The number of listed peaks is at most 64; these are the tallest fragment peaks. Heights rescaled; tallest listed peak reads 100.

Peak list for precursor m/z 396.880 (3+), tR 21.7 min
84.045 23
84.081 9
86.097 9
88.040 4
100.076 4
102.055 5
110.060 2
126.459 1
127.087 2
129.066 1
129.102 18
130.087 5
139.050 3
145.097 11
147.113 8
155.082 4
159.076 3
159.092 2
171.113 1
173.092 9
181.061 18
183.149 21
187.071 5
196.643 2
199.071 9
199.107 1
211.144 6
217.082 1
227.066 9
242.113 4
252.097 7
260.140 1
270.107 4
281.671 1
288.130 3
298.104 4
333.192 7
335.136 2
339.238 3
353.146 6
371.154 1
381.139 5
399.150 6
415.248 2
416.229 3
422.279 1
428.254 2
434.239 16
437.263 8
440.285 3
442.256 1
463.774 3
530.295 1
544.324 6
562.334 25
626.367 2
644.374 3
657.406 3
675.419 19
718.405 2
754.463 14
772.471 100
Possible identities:
1. EDATPIKTWK (confidence 99%)
Modified residues: none
Formula: C54H85N13O17
Backbone bonds with an ion: 8 of 9
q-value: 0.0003
From protein: Glutaminase A (SMACR_02525, A0A8S8ZQD4)
Location: 188-197
Labelled peaks:
84.045 23 immonium E-H2O
84.081 9 immonium K-NH3
86.097 9 immonium L/I
88.040 4 immonium D
100.076 4 ?
102.055 5 a1
110.060 2 ?
126.459 1 ?
127.087 2 ?
129.066 1 ?
129.102 18 y1-H2O
130.087 5 y1-NH3
139.050 3 ?
145.097 11 int(AT-CO)
147.113 8 y1
155.082 4 int(AT-H2O)
159.076 3 int(DA-CO)
159.092 2 immonium W
171.113 1 int(TP-CO)
173.092 9 int(AT)
181.061 18 ?
183.149 21 int(PI-CO)
187.071 5 int(DA)
196.643 2 ?
199.071 9 ?
199.107 1 int(TP)
211.144 6 int(PI)
217.082 1 a2
227.066 9 b2-H2O
242.113 4 ?
252.097 7 ?
260.140 1 ?
270.107 4 ?
281.671 1 y4++
288.130 3 ?
298.104 4 b3-H2O
333.192 7 y2
335.136 2 ?
339.238 3 int(PIK)
353.146 6 ?
371.154 1 ?
381.139 5 ?
399.150 6 b4-H2O
415.248 2 ?
416.229 3 y3-H2O
422.279 1 ?
428.254 2 y7-H2O++
434.239 16 y3
437.263 8 y7++
440.285 3 int(TPIK)
442.256 1 ?
463.774 3 y8-H2O++
530.295 1 y9++
544.324 6 y4-H2O
562.334 25 y4
626.367 2 int(PIKTW)
644.374 3 ?
657.406 3 y5-H2O
675.419 19 y5
718.405 2 ?
754.463 14 y6-H2O
772.471 100 y6

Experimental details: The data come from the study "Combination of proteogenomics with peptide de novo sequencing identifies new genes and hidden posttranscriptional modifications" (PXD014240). Sampled organism(s): Sordaria macrospora. Sample details: strain: R19027 (wild type); genotype: wild type; genome: PRJNA391581; material: mycelium; time: 7 days; medium: BMM liquid medium; method: trypsin digestion, pH 8. Protease: trypsin.